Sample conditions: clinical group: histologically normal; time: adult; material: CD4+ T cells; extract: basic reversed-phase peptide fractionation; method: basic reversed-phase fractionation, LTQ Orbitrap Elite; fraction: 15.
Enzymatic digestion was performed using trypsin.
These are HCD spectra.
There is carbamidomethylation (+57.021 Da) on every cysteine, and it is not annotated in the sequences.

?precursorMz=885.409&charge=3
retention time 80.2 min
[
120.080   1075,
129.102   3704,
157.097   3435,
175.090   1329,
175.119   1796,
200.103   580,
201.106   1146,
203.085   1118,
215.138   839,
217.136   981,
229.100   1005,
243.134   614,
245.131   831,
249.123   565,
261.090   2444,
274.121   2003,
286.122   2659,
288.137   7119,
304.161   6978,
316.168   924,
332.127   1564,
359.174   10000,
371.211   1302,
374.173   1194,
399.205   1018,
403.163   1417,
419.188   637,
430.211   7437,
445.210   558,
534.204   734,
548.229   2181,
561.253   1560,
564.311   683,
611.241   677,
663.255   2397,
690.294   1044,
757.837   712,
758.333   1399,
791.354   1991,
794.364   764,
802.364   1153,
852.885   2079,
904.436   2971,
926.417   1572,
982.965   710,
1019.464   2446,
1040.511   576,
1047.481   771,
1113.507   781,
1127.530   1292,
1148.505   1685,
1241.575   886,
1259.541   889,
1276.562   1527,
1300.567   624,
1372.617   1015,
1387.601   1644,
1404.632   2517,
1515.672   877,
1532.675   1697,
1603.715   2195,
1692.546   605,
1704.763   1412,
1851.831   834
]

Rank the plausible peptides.
(carb)-LMAAMEIFTAQQQEDIKDEDER
Confidence in the match: 0.99
Close rivals: nothing close

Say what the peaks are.
175.119 -> y1 | 304.161 -> y2 | 419.188 -> y3 | 548.229 -> y4 | 663.255 -> y5 | 791.354 -> y6 | 904.436 -> y7 | 1019.464 -> y8 | 1148.505 -> y9 | 1276.562 -> y10 | 1404.632 -> y11 | 1532.675 -> y12 | 1603.715 -> y13 | 802.364 -> y13^2 | 1704.763 -> y14 | 852.885 -> y14^2 | 1851.831 -> y15 | 926.417 -> y15^2 | 982.965 -> y16^2 | 1047.481 -> y17^2 | 157.097 -> b1 | 288.137 -> b2 | 359.174 -> b3 | 430.211 -> b4 | 561.253 -> b5 | 690.294 -> b6 | 1259.541 -> y10-NH3 | 1387.601 -> y11-NH3 | 757.837 -> y12-H2O^2 | 758.333 -> y12-NH3^2 | 129.102 -> a1 | 175.090 -> int. MA-CO | 200.103 -> int. AQ | 203.085 -> int. MA | 215.138 -> int. EI-CO | 243.134 -> int. EI | 249.123 -> int. FT | 261.090 -> int. ME | 274.121 -> int. MAA | 332.127 -> int. AME | 374.173 -> int. MEI | 403.163 -> int. AAME | 445.210 -> int. AMEI | 120.080 -> immonium F

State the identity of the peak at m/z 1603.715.
You are looking at y13 at m/z 1603.715, which corresponds to the last 13 residues (AQQQEDIKDEDER), charge 1+.

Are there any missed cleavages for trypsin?
n = 1; after K17.

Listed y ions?
y1, y2, y3, y4, y5, y6, y7, y8, y9, y10, y11, y12, y13, y14, y15, y16 and y17.

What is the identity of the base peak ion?
The signal at m/z 359.174 corresponds to b3, namely the first 3 residues (LMA), charge 1+.